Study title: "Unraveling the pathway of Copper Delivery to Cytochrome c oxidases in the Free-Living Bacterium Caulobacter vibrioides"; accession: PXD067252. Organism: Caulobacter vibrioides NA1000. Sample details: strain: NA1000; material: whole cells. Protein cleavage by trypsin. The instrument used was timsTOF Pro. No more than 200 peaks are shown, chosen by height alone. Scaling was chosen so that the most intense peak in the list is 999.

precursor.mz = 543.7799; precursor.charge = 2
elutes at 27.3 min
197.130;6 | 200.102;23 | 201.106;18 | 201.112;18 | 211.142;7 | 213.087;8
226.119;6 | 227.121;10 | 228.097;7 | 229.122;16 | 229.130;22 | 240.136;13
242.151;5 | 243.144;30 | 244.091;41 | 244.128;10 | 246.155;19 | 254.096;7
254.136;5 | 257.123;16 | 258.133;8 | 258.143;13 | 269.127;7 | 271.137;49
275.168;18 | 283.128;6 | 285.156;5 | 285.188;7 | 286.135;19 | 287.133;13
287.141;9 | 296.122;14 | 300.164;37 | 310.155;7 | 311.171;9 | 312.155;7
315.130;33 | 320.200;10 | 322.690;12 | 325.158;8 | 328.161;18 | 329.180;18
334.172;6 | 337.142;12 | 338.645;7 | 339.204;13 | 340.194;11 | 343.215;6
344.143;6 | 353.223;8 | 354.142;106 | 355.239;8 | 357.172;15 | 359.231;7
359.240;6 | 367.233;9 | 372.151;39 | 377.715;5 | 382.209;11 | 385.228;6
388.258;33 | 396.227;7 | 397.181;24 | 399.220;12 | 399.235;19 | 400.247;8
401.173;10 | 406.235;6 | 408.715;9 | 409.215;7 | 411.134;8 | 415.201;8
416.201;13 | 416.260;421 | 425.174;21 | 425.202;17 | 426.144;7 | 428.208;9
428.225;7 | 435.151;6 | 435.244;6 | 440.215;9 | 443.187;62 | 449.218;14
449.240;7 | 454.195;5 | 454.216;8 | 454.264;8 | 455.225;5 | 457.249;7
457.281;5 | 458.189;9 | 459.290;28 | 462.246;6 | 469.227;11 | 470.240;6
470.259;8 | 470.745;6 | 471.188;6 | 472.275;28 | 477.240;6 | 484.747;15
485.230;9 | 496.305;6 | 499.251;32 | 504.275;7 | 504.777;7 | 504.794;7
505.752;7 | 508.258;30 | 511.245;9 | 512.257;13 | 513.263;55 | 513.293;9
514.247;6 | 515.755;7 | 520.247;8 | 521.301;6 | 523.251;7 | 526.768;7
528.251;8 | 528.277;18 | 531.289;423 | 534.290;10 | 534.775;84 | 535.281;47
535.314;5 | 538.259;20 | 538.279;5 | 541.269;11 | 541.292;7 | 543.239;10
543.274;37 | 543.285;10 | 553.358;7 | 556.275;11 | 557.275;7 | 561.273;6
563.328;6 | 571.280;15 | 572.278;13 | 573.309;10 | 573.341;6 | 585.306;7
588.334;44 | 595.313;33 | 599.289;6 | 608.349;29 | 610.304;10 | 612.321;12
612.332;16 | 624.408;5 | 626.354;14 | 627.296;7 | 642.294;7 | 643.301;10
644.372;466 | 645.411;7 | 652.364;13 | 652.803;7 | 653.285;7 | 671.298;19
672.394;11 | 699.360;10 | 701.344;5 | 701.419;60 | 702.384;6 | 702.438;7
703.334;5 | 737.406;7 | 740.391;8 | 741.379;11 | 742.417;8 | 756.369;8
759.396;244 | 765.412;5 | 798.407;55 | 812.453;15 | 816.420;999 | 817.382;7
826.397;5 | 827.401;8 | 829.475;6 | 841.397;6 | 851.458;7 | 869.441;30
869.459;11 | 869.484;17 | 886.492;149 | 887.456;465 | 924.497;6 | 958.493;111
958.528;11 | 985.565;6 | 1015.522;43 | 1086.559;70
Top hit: AGAAGDLDGLAR 99%
Elemental formula: C44H75N15O17
Mass error: -1.2 ppm
Protein: Aspartate-semialdehyde dehydrogenase (asd, A0A0H3CDS9)
Position in protein: 183-194
Order not shown by the fragments: A11-R12
Peak assignments:
y8+	816.420
y6+	644.372
y9+	887.456
y5+	531.289
y4+	416.260
y7+	759.396
y10+	958.493
parent-H2O++	534.775
b6+	443.187
y8-H2O+	798.407
b4+	271.137
parent-H2O++ iso1	535.281
y11+	1015.522
int(AGD)	244.091
a5+	300.164
int(AAGD)	315.130
y11-H2O++	499.251
y11++	508.258
y9-H2O+	869.441
a4+	243.144
b3+	200.102
y2-NH3+	229.130
b6-H2O+	425.174
b7-H2O+	538.259
y2+	246.155
b8+	671.298
y4-NH3+	399.235
a7+	528.277
b5+	328.161
int(GAAG)	257.123
y6-H2O+	626.354
int(LDGL)	399.220
y6++	322.690
y7-H2O+	741.379
b7+	556.275
a8+	643.301
y8++	408.715
y8++ iso1	409.215
b7+ iso1	557.275
b8-H2O+	653.285
int(DLD)	344.143
y3+	359.240
b10+	841.397
int(GLA)	242.151
Another precursor seems to contribute: TVGQLEALQK (2+), giving b3+ 258.143, y2+ 275.168, y4+ 459.290, y5+ 588.334, y6+ 701.419, b8+ 812.453, y7+ 829.475, y8+ 886.492, y9+ 985.565